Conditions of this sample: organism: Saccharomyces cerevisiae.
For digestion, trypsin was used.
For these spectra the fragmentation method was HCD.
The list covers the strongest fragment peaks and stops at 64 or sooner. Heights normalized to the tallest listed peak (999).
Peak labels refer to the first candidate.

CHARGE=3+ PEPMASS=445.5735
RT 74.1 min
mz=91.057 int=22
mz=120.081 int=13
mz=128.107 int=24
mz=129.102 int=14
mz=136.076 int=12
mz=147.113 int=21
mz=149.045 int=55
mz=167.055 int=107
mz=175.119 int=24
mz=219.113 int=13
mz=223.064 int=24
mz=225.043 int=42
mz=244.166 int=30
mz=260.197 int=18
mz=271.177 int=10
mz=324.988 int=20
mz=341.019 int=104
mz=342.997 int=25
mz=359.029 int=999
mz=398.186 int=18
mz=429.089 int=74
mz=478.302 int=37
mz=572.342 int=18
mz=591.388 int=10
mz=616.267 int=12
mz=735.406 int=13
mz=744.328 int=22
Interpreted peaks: {"147.113": "y1 +K", "260.197": "y2 +L", "478.302": "y4 +FA", "591.388": "y5 +I", "616.267": "b5", "744.328": "b6 +Q", "129.102": "y1-H2O", "120.081": "immonium F"}
Candidate: ERDTNQIFALK, probability 90%
Modified residues: none
Formula: C58H95N17O19
Theoretical neutral mass: 1333.6990 Da
Precursor error: -0.3 ppm
Explained intensity: 8%
Residues the ladder does not order: E1-N5, F8-A9